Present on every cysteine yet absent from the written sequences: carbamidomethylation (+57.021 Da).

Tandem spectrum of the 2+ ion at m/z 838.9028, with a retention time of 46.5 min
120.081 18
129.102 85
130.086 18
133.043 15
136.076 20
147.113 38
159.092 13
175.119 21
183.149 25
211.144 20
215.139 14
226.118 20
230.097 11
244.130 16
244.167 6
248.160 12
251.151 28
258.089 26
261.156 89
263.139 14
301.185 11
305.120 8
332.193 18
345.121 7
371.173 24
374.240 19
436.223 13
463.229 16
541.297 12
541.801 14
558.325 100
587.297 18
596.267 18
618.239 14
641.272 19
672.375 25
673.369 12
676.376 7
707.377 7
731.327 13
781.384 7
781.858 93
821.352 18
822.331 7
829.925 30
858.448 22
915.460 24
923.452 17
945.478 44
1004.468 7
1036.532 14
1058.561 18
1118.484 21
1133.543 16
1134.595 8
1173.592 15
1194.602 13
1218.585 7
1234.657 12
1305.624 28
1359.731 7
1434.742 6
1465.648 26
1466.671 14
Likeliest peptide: DSGMLHITDTGIGMTK
Match probability: 90%
Alternative assignments: none close
Molecular formula: C69H117N19O25S2 | Monoisotopic mass: 1675.7909 Da | Bonds covered: 8 of 15 | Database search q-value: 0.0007 | From protein: Heat shock protein 83 (PSYICH_LOCUS3744, A0A9P0CMD7) | Protein positions: 141-156 | Precursor neutral mass: 1675.791 Da | Order taken from the database: S2-L5, T8-D9, T10-I12, G13-M14
Fragment assignments: 147.113 (y1 +K), 248.160 (y2 +T), 436.223 (y4 +GM), 707.377 (y7 +TGI), 923.452 (y9 +TD), 1036.532 (y10 +I), 1173.592 (y11 +H), 587.297 (y11(2+)), 781.384 (y15(2+)), 641.272 (b6), 129.102 (y1-H2O), 130.086 (y1-NH3)
Apparently also in the isolation window: LPCSCLSWNPSLNK/2 at m/z 838.40, with 211.144 (b2), 261.156 (y2), 371.173 (b3), 374.240 (y3), 558.325 (y5), 618.239 (b5), 858.448 (y7), 945.478 (y8), 1058.561 (y9), 1218.585 (y10), 1305.624 (y11), 1465.648 (y12)

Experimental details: This sample is of Psylliodes chrysocephalus origin. Digestion enzyme: trypsin. MS2 spectra: HCD, acquired on Q Exactive.